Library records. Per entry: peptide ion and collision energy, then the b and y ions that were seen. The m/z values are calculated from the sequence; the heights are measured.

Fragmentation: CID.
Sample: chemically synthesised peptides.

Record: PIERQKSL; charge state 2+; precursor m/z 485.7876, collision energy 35
```text
* 211.144 12 [b2]
* 219.134 12 [y2]
* 312.677 1 [b5²⁺]
* 340.187 6 [b3]
* 347.229 3 [y3]
* 376.724 100 [b6²⁺]
* 380.719 5 [y6²⁺]
* 420.240 62 [b7²⁺]
* 437.261 11 [y7²⁺]
* 475.287 2 [y4]
* 496.288 5 [b4]
* 624.346 7 [b5]
* 631.389 14 [y5]
* 752.441 33 [b6]
* 760.431 36 [y6]
* 873.515 4 [y7]
```

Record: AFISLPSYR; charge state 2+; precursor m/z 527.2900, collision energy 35
```text
* 175.119 3 [y1]
* 219.113 31 [b2]
* 332.197 24 [b3]
* 338.182 2 [y2]
* 418.237 31 [y7²⁺]
* 419.229 27 [b4]
* 425.214 3 [y3]
* 491.771 4 [y8²⁺]
* 522.267 100 [y4]
* 532.313 17 [b5]
* 629.366 1 [b6]
* 635.351 26 [y5]
* 722.383 89 [y6]
* 835.467 52 [y7]
```

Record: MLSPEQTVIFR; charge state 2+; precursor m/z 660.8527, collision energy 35
```text
* 245.132 12 [b2]
* 322.187 7 [y2]
* 332.164 15 [b3]
* 435.271 10 [y3]
* 446.748 1 [y7²⁺]
* 495.274 56 [y8²⁺]
* 534.340 4 [y4]
* 538.790 100 [y9²⁺]
* 558.259 5 [b5]
* 595.332 6 [y10²⁺]
* 635.388 7 [y5]
* 686.318 2 [b6]
* 763.446 8 [y6]
* 787.365 1 [b7]
* 886.434 5 [b8]
* 892.489 3 [y7]
* 989.541 57 [y8]
* 999.518 5 [b9]
* 1076.573 48 [y9]
* 1146.586 1 [b10]
* 1189.658 2 [y10]
```

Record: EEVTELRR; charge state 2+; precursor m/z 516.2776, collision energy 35
```text
* 175.119 25 [y1]
* 259.092 12 [b2]
* 287.177 3 [y4²⁺]
* 331.220 4 [y2]
* 337.701 7 [y5²⁺]
* 358.161 4 [b3]
* 387.235 100 [y6²⁺]
* 429.222 2 [b7²⁺]
* 444.304 30 [y3]
* 451.756 81 [y7²⁺]
* 459.209 6 [b4]
* 573.347 5 [y4]
* 588.251 5 [b5]
* 674.394 11 [y5]
* 701.335 2 [b6]
* 773.463 6 [y6]
* 857.436 34 [b7]
```

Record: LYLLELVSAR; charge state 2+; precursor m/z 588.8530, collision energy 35
```text
* 175.119 14 [y1]
* 246.156 33 [y2]
* 277.155 57 [b2]
* 333.188 71 [y3]
* 337.695 5 [y6²⁺]
* 390.239 52 [b3]
* 394.237 10 [y7²⁺]
* 432.257 52 [y4]
* 450.779 33 [y8²⁺]
* 503.323 57 [b4]
* 532.311 62 [y9²⁺]
* 545.341 81 [y5]
* 632.365 14 [b5]
* 674.383 100 [y6]
* 745.449 38 [b6]
* 787.467 90 [y7]
* 844.518 71 [b7]
* 900.551 95 [y8]
* 931.550 71 [b8]
* 1002.587 33 [b9]
```

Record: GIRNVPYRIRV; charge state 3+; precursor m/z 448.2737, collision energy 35
```text
* 171.113 5 [b2]
* 270.666 5 [b5²⁺]
* 272.190 13 [y4²⁺]
* 274.187 26 [y2]
* 319.193 23 [b6²⁺]
* 327.214 13 [b3]
* 353.722 8 [y5²⁺]
* 387.271 33 [y3]
* 400.724 13 [b7²⁺]
* 402.248 69 [y6²⁺]
* 441.257 21 [b4]
* 451.782 5 [y7²⁺]
* 478.775 8 [b8²⁺]
* 508.804 100 [y8²⁺]
* 535.317 79 [b9²⁺]
* 540.325 67 [b5]
* 543.373 15 [y4]
* 586.854 10 [y9²⁺]
* 613.367 8 [b10²⁺]
* 637.378 3 [b6]
* 643.396 5 [y10²⁺]
* 706.436 10 [y5]
* 800.441 21 [b7]
* 803.489 13 [y6]
```

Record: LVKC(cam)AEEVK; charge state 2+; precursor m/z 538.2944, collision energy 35
```text
* 213.160 6 [b2]
* 246.181 14 [y2]
* 286.665 2 [b5²⁺]
* 341.255 2 [b3]
* 368.171 2 [y6²⁺]
* 375.224 14 [y3]
* 415.707 2 [b7²⁺]
* 432.218 100 [y7²⁺]
* 465.242 9 [b8²⁺]
* 481.752 30 [y8²⁺]
* 501.285 19 [b4]
* 504.266 6 [y4]
* 572.323 5 [b5]
* 575.304 14 [y5]
* 701.365 12 [b6]
* 735.334 63 [y6]
* 830.408 16 [b7]
* 863.429 57 [y7]
* 929.476 23 [b8]
* 962.498 2 [y8]
```

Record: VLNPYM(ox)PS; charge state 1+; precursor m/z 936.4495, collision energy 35
```text
* 350.138 3 [y3]
* 587.319 1 [b5]
* 610.254 36 [y5]
* 724.297 18 [y6]
* 734.354 100 [b6]
* 831.407 2 [b7]
```

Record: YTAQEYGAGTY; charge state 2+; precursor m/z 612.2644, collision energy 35
```text
* 182.081 12 [y1]
* 265.118 5 [b2]
* 283.129 6 [y2]
* 336.155 3 [b3]
* 340.150 14 [y3]
* 411.187 3 [y4]
* 464.214 20 [b4]
* 468.209 79 [y5]
* 593.257 90 [b5]
* 631.272 100 [y6]
* 756.320 97 [b6]
* 760.315 26 [y7]
* 813.341 7 [b7]
* 884.378 25 [b8]
* 888.373 4 [y8]
* 941.400 11 [b9]
* 959.411 2 [y9]
* 1042.448 40 [b10]
```